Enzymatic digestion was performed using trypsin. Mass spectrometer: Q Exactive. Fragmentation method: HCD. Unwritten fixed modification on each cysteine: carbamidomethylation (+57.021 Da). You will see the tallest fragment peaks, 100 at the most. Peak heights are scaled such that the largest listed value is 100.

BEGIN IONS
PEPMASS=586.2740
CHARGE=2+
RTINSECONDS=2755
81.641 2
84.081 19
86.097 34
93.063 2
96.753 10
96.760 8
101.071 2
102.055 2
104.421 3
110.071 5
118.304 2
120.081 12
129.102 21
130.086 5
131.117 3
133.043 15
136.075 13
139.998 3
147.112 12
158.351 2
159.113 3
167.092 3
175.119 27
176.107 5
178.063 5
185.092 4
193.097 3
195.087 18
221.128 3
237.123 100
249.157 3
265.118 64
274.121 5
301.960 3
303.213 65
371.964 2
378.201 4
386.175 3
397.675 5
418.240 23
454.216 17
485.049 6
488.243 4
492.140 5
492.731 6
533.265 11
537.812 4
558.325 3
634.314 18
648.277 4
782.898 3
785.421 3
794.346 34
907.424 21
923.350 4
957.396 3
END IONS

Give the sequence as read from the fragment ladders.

With a charge of 2+, the precursor at m/z 586.2740 amounts to 1170.533 Da as a neutral molecule.

y ladder from the C-terminus, baseline water + proton = 19.018:
y1 175.119: +156.101 = R
y2 303.213: +128.094 = K
y3 418.240: +115.027 = D
y4 533.265: +115.025 = a gap consistent with D
y5 634.314: +101.049 = T
y6 794.346: +160.032 = C(+57.02)
y7 907.424: +113.078 = L/I
Intact peptide (MH+) less the final y ion: 264.12 = possibly T + Y (order not shown)

b series (read from the N-terminus; start 1.007, a proton):
b2 265.118: +264.111 = possibly T + Y (order not shown)
b3 378.201: +113.083 = L/I

What the steps support is <264.111>LCT<115.025>DKR; they leave the rest open. I and L are not distinguished.

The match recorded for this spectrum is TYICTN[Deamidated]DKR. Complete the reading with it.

264.111: TY, 264.111 by calculation
115.025: N[Deamidated], 115.027 by calculation
Its calculated mass is 1170.534 Da, and the precursor gives 1170.533.

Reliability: 99%
Annotation:
237.123,a2
303.213,y2
265.118,b2
86.097,immonium L/I
794.346,y6
175.119,y1
418.240,y3
907.424,y7
84.081,immonium K-NH3
634.314,y5
454.216,y7++
133.043,immonium C(cam)
136.075,immonium Y
533.265,y4
274.121,IC internal
397.675,y6++
492.140,CTN[Deamidated]D internal
378.201,b3